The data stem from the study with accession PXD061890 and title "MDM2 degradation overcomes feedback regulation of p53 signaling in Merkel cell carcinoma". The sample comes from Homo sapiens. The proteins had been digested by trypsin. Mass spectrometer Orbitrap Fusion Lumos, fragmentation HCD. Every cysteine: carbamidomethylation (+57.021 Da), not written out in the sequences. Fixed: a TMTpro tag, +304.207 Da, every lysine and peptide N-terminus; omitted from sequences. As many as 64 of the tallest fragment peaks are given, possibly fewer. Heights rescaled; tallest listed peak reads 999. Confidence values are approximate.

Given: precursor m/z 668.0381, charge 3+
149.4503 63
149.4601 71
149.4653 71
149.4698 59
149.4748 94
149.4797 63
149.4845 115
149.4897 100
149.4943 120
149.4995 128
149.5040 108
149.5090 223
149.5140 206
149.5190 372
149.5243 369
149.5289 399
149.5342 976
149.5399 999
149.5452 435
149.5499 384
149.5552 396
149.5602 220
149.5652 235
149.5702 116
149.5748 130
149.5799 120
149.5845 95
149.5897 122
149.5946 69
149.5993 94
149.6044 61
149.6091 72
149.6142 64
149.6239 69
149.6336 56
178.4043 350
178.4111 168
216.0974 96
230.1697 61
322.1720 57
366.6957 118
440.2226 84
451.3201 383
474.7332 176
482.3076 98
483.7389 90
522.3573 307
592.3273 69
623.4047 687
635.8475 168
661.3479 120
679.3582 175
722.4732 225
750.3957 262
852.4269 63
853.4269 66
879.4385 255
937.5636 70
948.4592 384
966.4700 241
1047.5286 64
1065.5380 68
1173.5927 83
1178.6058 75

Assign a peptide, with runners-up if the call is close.
EASSAESVSQVTAK
Match probability: 99%
Alternatives: none found

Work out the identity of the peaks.
623.4047 y3 | 948.4592 b7-18 | 451.3201 y1 | 522.3573 y2 | 750.3957 b5 | 879.4385 b6 | 966.4700 b7 | 722.4732 y4 | 679.3582 b4 | 661.3479 b4-18 | 937.5636 y6 | 592.3273 b3 | 1065.5380 b8 | 1047.5286 b8-18

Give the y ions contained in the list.
y1, y2, y3, y4 and y6.

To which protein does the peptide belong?
Nuclear receptor-interacting protein 1 (NRIP1, P48552), residues 1092 to 1105.

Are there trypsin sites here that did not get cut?
No missed sites.